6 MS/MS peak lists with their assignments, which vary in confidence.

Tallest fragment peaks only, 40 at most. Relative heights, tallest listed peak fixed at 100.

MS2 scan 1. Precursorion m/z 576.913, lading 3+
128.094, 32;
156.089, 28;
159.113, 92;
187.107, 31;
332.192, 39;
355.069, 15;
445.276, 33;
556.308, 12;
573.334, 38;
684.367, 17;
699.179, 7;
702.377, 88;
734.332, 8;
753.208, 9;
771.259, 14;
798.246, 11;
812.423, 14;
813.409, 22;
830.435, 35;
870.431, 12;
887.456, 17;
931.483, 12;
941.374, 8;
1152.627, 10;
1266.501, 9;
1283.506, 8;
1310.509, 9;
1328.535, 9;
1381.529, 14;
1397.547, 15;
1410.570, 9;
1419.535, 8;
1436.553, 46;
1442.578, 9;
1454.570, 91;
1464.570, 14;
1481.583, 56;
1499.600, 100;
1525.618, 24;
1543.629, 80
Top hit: SVTNEDVTQEQLGGAK plus an iron(III) ion in place of three protons (+52.911 Da), site not determined
Match probability: 0.90
Competing matches: none close
Protein: Propionyl-CoA carboxylase beta chain, mitochondrial (Pccb, Q99MN9)
Species: Mus musculus
Measured neutral mass: 1727.717 Da
Peak identities:
ion	m/z
a(2)	159.113
b(2)	187.107
y(4)	332.192
y(5)	445.276
y(6)-NH3	556.308
y(6)	573.334
y(7)-H2O	684.367
b(6)	699.179
y(7)	702.377
b(7)	798.246
y(8)-H2O	812.423
y(8)-NH3	813.409
y(8)	830.435
y(9)	931.483
y(12)-NH3	1310.509
b(12)	1397.547
b(13)-H2O	1436.553
b(13)	1454.570

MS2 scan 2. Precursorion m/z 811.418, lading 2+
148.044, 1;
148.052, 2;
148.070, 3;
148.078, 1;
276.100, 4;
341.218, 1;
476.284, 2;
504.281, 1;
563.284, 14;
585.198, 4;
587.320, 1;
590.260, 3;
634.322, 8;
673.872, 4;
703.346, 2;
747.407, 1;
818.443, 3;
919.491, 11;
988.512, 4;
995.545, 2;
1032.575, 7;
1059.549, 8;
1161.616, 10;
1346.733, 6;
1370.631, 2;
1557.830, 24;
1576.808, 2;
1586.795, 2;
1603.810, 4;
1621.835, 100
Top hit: M[Oxidation]QK[Carbamidomethyl]EITALAPSTMK
Match probability: 0.90
Competing matches: none close
Formula: C68H120N18O23S2
Theoretical neutral mass: 1620.8215 Da
Measured neutral mass: 1620.821 Da
Order not fixed by the main ion series: M1-Q2, P10-K14
Peak identities:
ion	m/z
b(2)	276.100
y(5)	563.284
b(4)	590.260
y(6)	634.322
y(12)++	673.872
b(5)	703.346
y(7)	747.407
y(8)	818.443
y(9)	919.491
b(8)	988.512
b(9)-CH4SO	995.545
y(10)	1032.575
b(9)	1059.549
y(11)	1161.616
y(12)	1346.733
parent	1621.835

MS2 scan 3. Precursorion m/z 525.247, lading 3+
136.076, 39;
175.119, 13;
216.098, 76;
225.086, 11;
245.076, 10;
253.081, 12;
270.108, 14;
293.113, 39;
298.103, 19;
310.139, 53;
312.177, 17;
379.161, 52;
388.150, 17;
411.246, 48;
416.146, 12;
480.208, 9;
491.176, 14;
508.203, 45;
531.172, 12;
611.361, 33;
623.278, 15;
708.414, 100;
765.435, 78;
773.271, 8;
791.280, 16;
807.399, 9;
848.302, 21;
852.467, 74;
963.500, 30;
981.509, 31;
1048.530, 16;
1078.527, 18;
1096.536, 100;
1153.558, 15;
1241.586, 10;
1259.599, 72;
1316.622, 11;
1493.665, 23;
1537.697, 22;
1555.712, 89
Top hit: QE[Carbamidomethyl]YDESGPSIVHR
Match probability: 0.35
Competing matches: [Carbamidomethyl]-QEYDESGPSIVHR, probability 0.35
Measured neutral mass: 1572.719 Da
Peak identities (top candidate):
ion	m/z
imm Y	136.076
y(1)	175.119
internal DE	245.076
b(2)-NH3	298.103
y(2)	312.177
y(3)	411.246
y(5)	611.361
y(6)	708.414
y(7)	765.435
b(6)-H2O	791.280
b(7)-H2O	848.302
y(8)	852.467
y(9)-H2O	963.500
y(9)	981.509
y(10)-H2O	1078.527
y(10)	1096.536
y(11)-H2O	1241.586
y(11)	1259.599

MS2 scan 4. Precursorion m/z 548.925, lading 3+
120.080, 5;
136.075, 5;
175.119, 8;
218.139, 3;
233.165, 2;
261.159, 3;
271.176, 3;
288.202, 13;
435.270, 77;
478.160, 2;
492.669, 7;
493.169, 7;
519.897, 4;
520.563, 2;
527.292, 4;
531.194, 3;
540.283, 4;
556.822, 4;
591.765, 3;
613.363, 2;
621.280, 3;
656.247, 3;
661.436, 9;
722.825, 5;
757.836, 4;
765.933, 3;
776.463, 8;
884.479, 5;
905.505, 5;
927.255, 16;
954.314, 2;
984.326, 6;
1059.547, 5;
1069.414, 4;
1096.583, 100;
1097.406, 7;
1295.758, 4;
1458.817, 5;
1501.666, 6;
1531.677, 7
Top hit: IGSFGPQEDLLFLR + an iron(III) ion in place of three protons (+52.911 Da) (site open)
Match probability: 0.90
Competing matches: none close
Protein: Acetyl-CoA carboxylase 1 (Acaca, Q5SWU9)
Species: Mus musculus
Measured neutral mass: 1643.753 Da
Peak identities:
ion	m/z
imm F	120.080
y(1)	175.119
y(3)++	218.139
internal LF-CO	233.165
internal LF	261.159
y(2)-NH3	271.176
y(2)	288.202
y(3)	435.270
y(5)	661.436
y(6)	776.463
b(9)	984.326
a(10)	1069.414
b(10)	1097.406
y(13)	1531.677

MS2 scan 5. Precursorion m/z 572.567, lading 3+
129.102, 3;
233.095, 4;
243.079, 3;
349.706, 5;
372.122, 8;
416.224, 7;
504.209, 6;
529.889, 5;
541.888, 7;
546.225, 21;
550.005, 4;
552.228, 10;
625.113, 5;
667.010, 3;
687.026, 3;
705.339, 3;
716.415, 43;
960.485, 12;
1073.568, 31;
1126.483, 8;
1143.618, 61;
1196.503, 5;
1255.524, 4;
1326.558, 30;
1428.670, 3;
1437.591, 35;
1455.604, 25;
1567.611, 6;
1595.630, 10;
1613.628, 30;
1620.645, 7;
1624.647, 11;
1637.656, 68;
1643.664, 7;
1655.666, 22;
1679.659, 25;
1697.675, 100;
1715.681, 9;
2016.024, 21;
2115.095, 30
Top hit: EMEAELEDERKQR and an iron(III) ion in place of three protons (+52.911 Da), position not fixed by the fragments
Match probability: 0.90
Competing matches: none close
Protein: Myosin-9 (Myh9, Q8VDD5)
Species: Mus musculus
Measured neutral mass: 1714.679 Da
Peak identities:
ion	m/z
a(2)	233.095
b(2)-H2O	243.079
y(5)-H2O++	349.706
b(3)-H2O	372.122
y(6)++	416.224
b(5)-H2O	625.113
y(5)	716.415
y(7)	960.485
y(8)	1073.568
y(9)	1255.524
y(10)	1326.558
y(11)-H2O	1437.591
y(11)	1455.604
parent	1715.681

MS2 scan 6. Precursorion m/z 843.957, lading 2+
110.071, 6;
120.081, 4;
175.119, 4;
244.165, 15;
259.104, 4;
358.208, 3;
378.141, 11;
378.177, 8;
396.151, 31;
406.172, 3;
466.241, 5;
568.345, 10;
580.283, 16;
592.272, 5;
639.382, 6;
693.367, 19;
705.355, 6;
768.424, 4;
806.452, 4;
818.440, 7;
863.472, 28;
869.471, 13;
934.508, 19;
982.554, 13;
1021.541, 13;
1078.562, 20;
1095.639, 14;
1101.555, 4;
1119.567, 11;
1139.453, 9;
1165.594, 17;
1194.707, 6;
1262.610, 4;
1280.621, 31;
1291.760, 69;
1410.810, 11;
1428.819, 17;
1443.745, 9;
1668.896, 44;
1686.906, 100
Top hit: EEHPVLLTEAPLNPK
Match probability: 0.99
Competing matches: none close
Formula: C76H123N19O24
Theoretical neutral mass: 1685.8988 Da
Measured neutral mass: 1685.899 Da
Termini: one end was not made by the enzyme
Order not fixed by the main ion series: P11-L12, P14-K15
Peak identities:
ion	m/z
imm H	110.071
y(2)	244.165
y(3)	358.208
b(3)-H2O	378.141
b(3)	396.151
y(5)	568.345
b(5)	592.272
y(6)	639.382
b(6)	705.355
y(7)	768.424
b(7)	818.440
y(8)	869.471
y(9)	982.554
y(10)	1095.639
b(10)-H2O	1101.555
b(10)	1119.567
y(11)	1194.707
y(12)	1291.760
y(13)-H2O	1410.810
y(13)	1428.819
b(13)	1443.745
parent	1686.906

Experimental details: The biological source of the sample is Mus musculus. Short-term expanded CD4+ T cells were lysed in n-dodecyl-β-maltoside buffer. Affinity purification was on Strep-Tactin beads with D-biotin elution, then tryptic digestion. Analysis was on an Orbitrap Fusion Lumos using DDA HCD for the spectral library and SWATH-MS for quantification. Enzyme used for proteolysis: trypsin. Instrument used: Orbitrap Fusion Lumos. Multiply charged fragments may be listed at their singly charged m/z, since the data were charge-deconvoluted.